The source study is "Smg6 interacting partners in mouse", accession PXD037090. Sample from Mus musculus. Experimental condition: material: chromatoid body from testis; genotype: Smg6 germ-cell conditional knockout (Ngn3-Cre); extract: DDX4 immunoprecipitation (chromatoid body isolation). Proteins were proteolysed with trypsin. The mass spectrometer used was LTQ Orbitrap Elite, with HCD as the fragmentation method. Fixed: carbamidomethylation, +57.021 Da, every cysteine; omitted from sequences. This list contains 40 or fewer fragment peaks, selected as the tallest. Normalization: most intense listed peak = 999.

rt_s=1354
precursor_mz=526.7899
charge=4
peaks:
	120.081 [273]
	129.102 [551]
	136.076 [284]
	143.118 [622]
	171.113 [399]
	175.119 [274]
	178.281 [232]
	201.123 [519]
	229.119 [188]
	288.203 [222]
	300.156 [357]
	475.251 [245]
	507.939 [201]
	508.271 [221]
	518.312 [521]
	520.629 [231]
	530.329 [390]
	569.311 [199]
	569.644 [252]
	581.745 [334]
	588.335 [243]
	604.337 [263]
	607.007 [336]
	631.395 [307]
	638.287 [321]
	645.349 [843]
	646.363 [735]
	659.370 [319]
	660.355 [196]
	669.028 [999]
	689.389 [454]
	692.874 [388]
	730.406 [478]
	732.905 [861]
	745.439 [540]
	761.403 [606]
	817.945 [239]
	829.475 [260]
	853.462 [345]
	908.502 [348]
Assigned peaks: 669.028 [y17³⁺]; 645.349 [y16³⁺]; 143.118 [a2]; 761.403 [y12²⁺]; 745.439 [y6]; 518.312 [y4]; 201.123 [int(DI-CO)]; 171.113 [b2]; 692.874 [y11²⁺]; 300.156 [int(ADI)]; 908.502 [y7]; 853.462 [y14²⁺]; 607.007 [y15³⁺]; 631.395 [y5]; 136.076 [imm Y]; 175.119 [y1]; 569.644 [y14³⁺ iso1]; 817.945 [y13²⁺]; 508.271 [y12³⁺ iso1]; 507.939 [y12³⁺]; 569.311 [y14³⁺]; 229.119 [int(DI)]
Assignment: VADIALHYANKYNIMLVR
Reliability: secure
Molecular formula: C96H154N26O25S
Calculated mass: 2103.1299 Da
Mass error: +0.3 ppm
Backbone bonds with an ion: 12 of 17
Stretches of unproven order: Y8-K11, M15-V17
Probable co-eluting peptide: STDHPKYSDMIVAAIQAEK (4+), giving 475.251 [y4]; 588.335 [y5]; 659.370 [y6]; 730.406 [y7]; 829.475 [y8]